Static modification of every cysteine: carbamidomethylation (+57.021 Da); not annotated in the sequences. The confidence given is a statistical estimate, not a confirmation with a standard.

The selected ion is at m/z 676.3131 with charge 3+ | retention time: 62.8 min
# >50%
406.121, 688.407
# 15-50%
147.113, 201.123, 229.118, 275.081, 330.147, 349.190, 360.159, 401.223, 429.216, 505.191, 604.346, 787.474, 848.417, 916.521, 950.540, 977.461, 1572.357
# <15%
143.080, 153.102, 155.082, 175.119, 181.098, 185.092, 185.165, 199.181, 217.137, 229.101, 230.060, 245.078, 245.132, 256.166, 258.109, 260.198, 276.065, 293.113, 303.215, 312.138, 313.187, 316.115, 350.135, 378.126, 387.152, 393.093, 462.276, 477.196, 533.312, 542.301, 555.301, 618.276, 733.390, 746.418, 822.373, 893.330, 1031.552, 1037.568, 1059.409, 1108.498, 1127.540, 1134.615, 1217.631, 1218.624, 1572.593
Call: VEMLYEGPMEDEAAIAMK, 0.99
Molecular formula: C87H139N19O30S3
Error: +3.8 ppm
Backbone bonds with an ion: 12 of 17
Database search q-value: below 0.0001
Protein match: Tr-type G domain-containing protein (A0A5K4F8X9)
Residues: 361-378
Protein's organism: Schistosoma mansoni
Precursor neutral mass: 2025.917 Da
Stretches of unproven order: V1-E2, L4-G7, A16-M17
Ions assigned: y1 (147.11) | y3 (349.19) | y4 (462.28) | y5 (533.31) | y6 (604.35) | y7 (733.39) | y8 (848.42) | y9 (977.46) | y10 (1108.50) | b2 (229.12) | b3 (360.16) | b7 (822.37) | a2 (201.12) | int(AAI) (256.17) | int(DEA) (316.12) | int(YEG) (350.14) | int(DEAA) (387.15)

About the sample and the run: Taxonomy: Schistosoma mansoni. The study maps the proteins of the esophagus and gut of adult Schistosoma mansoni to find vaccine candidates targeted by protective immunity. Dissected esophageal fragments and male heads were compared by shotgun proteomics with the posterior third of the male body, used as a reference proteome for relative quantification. Recorded for this sample: material: esophageal fragment; time: adult, 45 days after mouse infection. Enzyme used for proteolysis: trypsin.